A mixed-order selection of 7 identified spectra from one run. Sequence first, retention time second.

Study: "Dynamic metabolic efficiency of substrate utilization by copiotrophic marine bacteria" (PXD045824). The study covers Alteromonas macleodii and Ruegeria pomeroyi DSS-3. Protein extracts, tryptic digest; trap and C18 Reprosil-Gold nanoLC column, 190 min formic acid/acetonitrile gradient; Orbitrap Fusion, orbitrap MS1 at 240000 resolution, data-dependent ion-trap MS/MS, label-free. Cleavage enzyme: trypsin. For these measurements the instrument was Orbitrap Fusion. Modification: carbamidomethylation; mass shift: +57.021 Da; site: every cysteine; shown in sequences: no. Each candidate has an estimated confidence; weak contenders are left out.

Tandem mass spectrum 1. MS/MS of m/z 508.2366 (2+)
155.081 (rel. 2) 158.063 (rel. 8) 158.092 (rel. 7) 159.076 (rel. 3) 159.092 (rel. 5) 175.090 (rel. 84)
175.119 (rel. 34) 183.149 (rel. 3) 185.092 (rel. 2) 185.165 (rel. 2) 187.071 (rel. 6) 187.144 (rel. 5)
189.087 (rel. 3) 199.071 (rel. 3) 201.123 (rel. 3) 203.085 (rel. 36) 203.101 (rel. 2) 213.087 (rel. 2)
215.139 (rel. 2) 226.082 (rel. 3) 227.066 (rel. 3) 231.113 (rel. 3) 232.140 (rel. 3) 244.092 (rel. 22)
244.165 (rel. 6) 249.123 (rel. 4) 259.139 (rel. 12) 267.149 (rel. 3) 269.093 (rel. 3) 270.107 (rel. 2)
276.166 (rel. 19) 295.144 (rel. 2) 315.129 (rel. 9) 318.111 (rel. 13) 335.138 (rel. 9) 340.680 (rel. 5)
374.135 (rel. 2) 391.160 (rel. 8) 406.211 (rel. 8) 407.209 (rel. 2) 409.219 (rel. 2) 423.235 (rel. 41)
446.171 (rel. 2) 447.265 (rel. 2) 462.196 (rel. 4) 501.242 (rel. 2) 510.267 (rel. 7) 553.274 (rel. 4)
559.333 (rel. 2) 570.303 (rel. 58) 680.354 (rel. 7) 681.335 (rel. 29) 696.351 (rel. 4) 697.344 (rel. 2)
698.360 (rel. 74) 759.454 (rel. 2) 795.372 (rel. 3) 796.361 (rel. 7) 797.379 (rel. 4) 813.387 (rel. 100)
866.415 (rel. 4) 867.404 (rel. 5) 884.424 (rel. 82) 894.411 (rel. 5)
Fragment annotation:
y1 +R	175.12
y2 +T	276.17
y3 +F	423.24
y4 +F	570.30
y5 +Q	698.36
y6 +D	813.39
y7 +A	884.42
b2 +MA	203.09
b3 +D	318.11
b4 +Q	446.17
y1-NH3	158.09
y2-NH3	259.14
y3-NH3	406.21
y4-NH3	553.27
y5-H2O	680.35
y5-NH3	681.34
y5-H2O^2+	340.68
y6-H2O	795.37
y6-NH3	796.36
y7-H2O	866.42
y7-NH3	867.40
a2	175.09
int(AD-CO)	159.08
int(AD)	187.07
int(FT-H2O)	231.11
int(DQ)	244.09
int(FT)	249.12
int(FF-CO)	267.15
int(FF)	295.14
int(ADQ)	315.13
int(DQF)	391.16
int(ADQF)	462.20
Peptide: MADQFFTR 99%
RT (min): 76.6

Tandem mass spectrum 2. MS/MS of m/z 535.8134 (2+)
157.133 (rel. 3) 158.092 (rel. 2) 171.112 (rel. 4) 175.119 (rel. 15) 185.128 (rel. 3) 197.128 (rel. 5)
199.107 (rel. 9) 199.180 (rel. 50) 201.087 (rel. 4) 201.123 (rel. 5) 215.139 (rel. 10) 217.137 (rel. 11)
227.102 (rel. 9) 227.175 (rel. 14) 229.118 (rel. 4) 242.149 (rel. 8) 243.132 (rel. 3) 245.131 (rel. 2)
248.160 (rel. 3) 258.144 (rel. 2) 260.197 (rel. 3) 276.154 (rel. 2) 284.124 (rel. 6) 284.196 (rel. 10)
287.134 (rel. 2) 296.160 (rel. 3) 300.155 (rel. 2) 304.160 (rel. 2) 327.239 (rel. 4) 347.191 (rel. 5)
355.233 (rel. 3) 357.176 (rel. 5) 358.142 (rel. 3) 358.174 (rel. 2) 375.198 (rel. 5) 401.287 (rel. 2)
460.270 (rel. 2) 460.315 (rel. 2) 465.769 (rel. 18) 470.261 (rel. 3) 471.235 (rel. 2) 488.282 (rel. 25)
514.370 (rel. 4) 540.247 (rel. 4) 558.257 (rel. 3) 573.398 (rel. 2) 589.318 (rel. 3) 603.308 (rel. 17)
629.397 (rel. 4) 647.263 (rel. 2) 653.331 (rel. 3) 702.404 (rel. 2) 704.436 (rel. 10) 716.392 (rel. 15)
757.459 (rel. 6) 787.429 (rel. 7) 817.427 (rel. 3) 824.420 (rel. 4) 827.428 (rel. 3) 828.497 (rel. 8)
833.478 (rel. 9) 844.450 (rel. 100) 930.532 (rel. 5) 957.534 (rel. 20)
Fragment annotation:
y1 +R	175.12
y2 +E	304.16
y3 +A	375.20
y4 +L	488.28
y5 +D	603.31
y6 +L	716.39
y7 +A	787.43
y8 +G	844.45
y9 +L	957.53
b2 +IL	227.18
b3 +G	284.20
b4 +A	355.23
y1-NH3	158.09
y2-NH3	287.13
y3-NH3	358.17
y8-NH3	827.43
y9-H2O^2+	470.26
a2	199.18
a4	327.24
int(AL-CO)	157.13
int(LG)	171.11
int(AL)	185.13
int(AE)	201.09
int(LD-CO)	201.12
int(LD)	229.12
int(LGA)	242.15
int(ALD)	300.16
int(GALD)	357.18
Peptide: ILGALDLAER 99%
Likely interfering peptide: MKPADFTDLEIAEK [z=3] - y2 276.15, y3 347.19, y5 589.32, y6 702.40, y7 817.43
RT (min): 90.8

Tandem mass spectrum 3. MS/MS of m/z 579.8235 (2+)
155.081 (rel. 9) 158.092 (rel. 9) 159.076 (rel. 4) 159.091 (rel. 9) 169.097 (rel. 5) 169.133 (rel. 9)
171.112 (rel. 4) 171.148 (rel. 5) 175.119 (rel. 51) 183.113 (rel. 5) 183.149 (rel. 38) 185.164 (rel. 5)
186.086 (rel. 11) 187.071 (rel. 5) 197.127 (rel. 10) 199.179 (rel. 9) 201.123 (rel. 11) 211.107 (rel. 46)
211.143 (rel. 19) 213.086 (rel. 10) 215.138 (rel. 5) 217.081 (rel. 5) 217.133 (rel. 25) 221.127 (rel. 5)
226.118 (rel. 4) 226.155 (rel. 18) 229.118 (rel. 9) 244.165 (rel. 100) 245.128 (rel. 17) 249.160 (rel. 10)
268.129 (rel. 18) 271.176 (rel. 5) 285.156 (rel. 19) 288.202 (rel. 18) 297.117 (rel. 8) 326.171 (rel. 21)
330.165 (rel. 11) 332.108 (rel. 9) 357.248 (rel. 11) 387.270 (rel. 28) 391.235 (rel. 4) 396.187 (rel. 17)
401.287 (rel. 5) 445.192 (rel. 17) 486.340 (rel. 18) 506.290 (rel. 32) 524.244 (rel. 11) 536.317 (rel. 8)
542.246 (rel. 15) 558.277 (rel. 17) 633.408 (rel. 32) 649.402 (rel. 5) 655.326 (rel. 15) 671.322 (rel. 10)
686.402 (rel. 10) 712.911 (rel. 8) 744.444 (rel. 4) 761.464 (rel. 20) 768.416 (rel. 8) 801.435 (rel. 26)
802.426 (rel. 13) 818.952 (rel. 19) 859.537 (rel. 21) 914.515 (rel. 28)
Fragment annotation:
y2 +PK	244.17
y3 +L	357.25
y6 +TDI	686.40
y7 +D	801.44
y8 +L	914.52
y9^2+ +P	506.29
b2 +FP	245.13
y2-H2O	226.16
a2	217.13
int(PLD)	326.17
int(LDT)	330.17
int(DTD)	332.11
int(LDTD)	445.19
int(PLDTD)	542.25
int(PLDTDI)	655.33
Peptide: FPLDTDILPK 99%
RT (min): 104.6

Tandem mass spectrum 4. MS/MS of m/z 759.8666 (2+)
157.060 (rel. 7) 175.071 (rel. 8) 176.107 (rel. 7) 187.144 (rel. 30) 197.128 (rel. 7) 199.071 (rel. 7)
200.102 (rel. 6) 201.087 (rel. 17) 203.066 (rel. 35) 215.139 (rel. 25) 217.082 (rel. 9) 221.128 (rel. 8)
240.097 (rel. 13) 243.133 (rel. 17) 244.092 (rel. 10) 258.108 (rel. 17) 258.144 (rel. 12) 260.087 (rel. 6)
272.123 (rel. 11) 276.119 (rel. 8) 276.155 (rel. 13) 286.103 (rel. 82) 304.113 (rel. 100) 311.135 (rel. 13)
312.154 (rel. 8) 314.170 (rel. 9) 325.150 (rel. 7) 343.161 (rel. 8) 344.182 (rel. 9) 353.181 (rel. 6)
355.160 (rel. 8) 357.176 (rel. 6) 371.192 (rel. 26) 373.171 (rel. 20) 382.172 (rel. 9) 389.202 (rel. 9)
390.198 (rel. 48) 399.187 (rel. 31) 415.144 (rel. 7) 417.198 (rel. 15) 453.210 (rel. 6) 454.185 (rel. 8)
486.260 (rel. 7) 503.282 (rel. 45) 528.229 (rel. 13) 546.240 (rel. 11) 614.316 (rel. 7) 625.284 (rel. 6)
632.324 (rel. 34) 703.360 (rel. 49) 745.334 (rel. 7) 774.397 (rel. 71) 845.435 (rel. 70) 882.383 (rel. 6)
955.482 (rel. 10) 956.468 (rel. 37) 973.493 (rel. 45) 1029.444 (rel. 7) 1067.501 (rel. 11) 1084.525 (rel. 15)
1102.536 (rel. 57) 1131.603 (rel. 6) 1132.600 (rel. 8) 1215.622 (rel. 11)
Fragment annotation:
y2 +EK	276.16
y3 +N	390.20
y4 +L	503.28
y5 +E	632.32
y6 +A	703.36
y7 +A	774.40
y8 +A	845.44
y9 +Q	973.49
y10 +E	1102.54
y11 +L	1215.62
b2 +SD	203.07
b3 +T	304.11
b4 +L	417.20
b5 +E	546.24
b7 +QA	745.33
y2-H2O	258.14
y3-NH3	373.17
y4-NH3	486.26
y5-H2O	614.32
y9-H2O	955.48
y9-NH3	956.47
y10-H2O	1084.53
b3-H2O	286.10
b4-H2O	399.19
b5-H2O	528.23
a2	175.07
a3	276.12
a4	389.20
int(TL-CO)	187.14
int(TL-H2O)	197.13
int(DT-H2O)	199.07
int(QA)	200.10
int(AE)	201.09
int(TL)	215.14
int(DT)	217.08
int(EQ-H2O)	240.10
int(LE)	243.13
int(NE)	244.09
int(EQ)	258.11
int(AAE)	272.12
int(AEL)	314.17
int(AAAE)	343.16
int(TLE)	344.18
int(LEQ-H2O)	353.18
int(ELN)	357.18
int(LEQ)	371.19
Peptide: SDTLEQAAAELNEK 99%
RT (min): 87.5

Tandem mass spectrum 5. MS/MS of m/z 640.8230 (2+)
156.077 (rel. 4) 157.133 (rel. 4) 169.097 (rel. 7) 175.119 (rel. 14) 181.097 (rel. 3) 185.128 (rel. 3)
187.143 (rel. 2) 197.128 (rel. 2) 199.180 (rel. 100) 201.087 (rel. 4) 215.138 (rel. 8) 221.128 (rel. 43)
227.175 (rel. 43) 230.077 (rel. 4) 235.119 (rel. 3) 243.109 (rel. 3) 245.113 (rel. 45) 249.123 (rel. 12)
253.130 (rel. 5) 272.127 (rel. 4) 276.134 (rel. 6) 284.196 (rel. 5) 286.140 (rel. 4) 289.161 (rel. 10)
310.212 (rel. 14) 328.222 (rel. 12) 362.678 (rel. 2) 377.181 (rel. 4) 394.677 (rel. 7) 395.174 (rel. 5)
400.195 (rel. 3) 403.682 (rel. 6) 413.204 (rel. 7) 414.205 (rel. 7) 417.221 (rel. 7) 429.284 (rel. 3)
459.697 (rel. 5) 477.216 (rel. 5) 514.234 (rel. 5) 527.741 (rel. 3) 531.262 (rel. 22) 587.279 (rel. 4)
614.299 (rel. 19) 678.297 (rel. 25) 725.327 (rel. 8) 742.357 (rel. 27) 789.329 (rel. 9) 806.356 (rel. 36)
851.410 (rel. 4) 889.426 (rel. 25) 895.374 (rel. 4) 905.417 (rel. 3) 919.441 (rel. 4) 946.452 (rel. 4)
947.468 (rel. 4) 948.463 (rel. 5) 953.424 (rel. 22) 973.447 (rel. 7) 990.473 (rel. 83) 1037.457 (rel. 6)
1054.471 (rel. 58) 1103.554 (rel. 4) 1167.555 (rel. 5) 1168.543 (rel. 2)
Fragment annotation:
y1 +R	175.12
y2 +N	289.16
y3 +Q	417.22
y4 +N	531.26
y5 +M[Oxidation]	678.30
y6 +Q	806.36
y6^2+	403.68
y7 +F	953.42
y7^2+	477.22
y8 +T	1054.47
y8^2+	527.74
y9 +I	1167.56
b2 +II	227.18
b3 +T	328.22
y3-NH3	400.20
y4-NH3	514.23
y5-CH4SO	614.30
y6-CH4SO	742.36
y6-NH3	789.33
y7-CH4SO	889.43
y8-CH4SO	990.47
y9-CH4SO	1103.55
b3-H2O	310.21
a2	199.18
int(IT-CO)	187.14
int(IT-H2O)	197.13
int(IT)	215.14
int(TF-CO)	221.13
int(NQ)	243.11
int(TF)	249.12
int(FQ)	276.13
int(TFQ)	377.18
Peptide: IITFQM[Oxidation]NQNR 99%
RT (min): 61.0

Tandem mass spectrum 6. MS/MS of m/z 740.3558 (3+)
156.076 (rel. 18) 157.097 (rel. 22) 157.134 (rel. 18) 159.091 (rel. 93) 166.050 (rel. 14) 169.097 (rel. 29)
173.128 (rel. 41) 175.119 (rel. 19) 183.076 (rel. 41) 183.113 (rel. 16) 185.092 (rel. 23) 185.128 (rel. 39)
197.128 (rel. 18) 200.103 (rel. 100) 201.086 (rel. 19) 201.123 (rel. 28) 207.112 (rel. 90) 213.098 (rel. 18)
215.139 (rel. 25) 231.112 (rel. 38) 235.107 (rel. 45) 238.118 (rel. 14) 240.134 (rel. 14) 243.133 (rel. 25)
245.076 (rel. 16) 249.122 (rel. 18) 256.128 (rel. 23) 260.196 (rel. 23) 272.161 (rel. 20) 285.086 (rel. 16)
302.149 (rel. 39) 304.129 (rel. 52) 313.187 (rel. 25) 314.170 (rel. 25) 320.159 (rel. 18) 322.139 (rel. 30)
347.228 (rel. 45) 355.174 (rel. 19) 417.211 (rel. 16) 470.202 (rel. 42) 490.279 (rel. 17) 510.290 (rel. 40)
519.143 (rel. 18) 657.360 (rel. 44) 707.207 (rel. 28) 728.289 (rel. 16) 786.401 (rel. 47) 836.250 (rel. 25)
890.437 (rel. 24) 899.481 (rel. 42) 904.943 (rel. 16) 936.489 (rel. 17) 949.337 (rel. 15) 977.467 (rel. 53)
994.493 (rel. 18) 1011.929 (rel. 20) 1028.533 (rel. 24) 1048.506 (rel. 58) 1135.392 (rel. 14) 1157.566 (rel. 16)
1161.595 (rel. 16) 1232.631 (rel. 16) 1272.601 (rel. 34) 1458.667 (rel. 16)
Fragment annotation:
y2 +IK	260.20
y3 +S	347.23
y4 +Y	510.29
y5 +F	657.36
y6 +E	786.40
y7 +L	899.48
y8 +E	1028.53
y9 +E	1157.57
y10 +D	1272.60
y11 +W	1458.67
b2 +AY	235.11
b3 +S	322.14
b3-H2O	304.13
b4-H2O	417.21
a2	207.11
int(ASP-H2O)	238.12
int(ASP)	256.13
int(SIA)	272.16
int(PAW)	355.17
int(PAWD)	470.20
int(PAWDEE)	728.29
imm W	159.09
Peptide: AYSIASPAWDEELEFYSIK 99%
RT (min): 126.8

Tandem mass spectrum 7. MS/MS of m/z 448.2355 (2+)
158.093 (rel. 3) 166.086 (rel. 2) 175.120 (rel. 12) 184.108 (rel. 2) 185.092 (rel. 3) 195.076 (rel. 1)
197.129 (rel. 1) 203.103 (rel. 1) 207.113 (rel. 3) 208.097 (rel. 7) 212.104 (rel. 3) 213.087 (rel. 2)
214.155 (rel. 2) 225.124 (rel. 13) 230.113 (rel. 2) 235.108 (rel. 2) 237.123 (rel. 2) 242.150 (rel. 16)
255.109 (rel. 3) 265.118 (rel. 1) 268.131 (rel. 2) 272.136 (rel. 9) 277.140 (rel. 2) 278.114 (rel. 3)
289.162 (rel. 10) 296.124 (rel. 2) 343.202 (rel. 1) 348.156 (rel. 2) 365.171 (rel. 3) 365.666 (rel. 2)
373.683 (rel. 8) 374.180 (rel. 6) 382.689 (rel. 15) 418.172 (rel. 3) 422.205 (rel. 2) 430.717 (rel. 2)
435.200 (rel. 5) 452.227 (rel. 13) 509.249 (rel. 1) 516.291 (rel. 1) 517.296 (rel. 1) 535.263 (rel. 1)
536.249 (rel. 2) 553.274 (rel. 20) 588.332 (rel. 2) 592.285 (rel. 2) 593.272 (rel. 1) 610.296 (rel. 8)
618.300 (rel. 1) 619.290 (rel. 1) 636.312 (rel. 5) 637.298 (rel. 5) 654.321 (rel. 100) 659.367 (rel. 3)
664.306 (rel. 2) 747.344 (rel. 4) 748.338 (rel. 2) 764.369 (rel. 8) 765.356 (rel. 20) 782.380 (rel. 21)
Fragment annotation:
y1 +R	175.12
y2 +N	289.16
y3 +Y	452.23
y4 +T	553.27
y4^2+	277.14
y5 +T	654.32
y6 +Q	782.38
b2 +IQ	242.15
b3 +T	343.20
y1-NH3	158.09
y2-NH3	272.14
y3-NH3	435.20
y4-H2O	535.26
y4-NH3	536.25
y5-H2O	636.31
y5-NH3	637.30
y6-H2O	764.37
y6-NH3	765.36
y6-H2O^2+	382.69
b2-NH3	225.12
a2	214.16
int(TT-H2O)	185.09
int(TT)	203.10
int(QT-H2O)	212.10
int(QT)	230.11
int(TY-CO)	237.12
int(TY)	265.12
int(YN)	278.11
Peptide: IQTTYNR 99%
RT (min): 36.7